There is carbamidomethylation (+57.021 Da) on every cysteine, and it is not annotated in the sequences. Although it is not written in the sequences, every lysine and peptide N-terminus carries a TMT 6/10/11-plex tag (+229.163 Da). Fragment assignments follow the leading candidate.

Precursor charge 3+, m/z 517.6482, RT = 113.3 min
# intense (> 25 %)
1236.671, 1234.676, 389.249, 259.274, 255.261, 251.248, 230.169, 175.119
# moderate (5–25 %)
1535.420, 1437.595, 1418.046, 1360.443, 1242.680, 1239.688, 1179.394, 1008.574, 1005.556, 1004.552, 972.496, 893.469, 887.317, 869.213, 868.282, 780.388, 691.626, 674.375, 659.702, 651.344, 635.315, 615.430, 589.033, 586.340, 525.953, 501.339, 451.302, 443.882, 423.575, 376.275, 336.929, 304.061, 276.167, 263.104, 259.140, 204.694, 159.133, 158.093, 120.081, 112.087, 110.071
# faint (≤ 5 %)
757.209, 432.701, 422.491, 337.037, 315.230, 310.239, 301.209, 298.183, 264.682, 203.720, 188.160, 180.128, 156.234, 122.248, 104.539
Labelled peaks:
* 112.087 = imm R-NH3
* 120.081 = imm F
* 158.093 = y1-NH3
* 175.119 = y1
* 230.169 = cleaved tag
* 259.140 = y2-NH3
* 276.167 = y2
* 301.209 = b1
* 389.249 = y3
* 651.344 = y5
* 780.388 = y6
* 893.469 = y7
Sequence: AKLEFDLTR, 99%
Modified residues: only the fixed ones | Theoretical neutral mass: 1549.9234 Da | Precursor mass error: -0.4 ppm | Share of listed intensity explained: 20% | Backbone bonds with an ion: 7 of 8 | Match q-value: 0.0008 | Protein's organism: Mytilus galloprovincialis | Observed mass: 1549.923 Da | Residues whose order the peaks leave open: F5-D6

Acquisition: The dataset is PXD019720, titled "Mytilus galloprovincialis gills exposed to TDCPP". Species sampled: Mytilus galloprovincialis. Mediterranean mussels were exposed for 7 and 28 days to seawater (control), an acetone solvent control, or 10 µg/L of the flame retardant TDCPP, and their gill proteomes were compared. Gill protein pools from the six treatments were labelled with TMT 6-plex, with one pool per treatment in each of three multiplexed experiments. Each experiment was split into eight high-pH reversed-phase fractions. Sample details: run type: fraction series; material: gills; mixed conditions: control, solvent control (acetone) and TDCPP 10 µg/L at 7 and 28 days; extract: high pH reversed-phase peptide fraction; fraction: fraction 6. Enzyme: trypsin. Note that the instrument was LTQ Orbitrap Elite.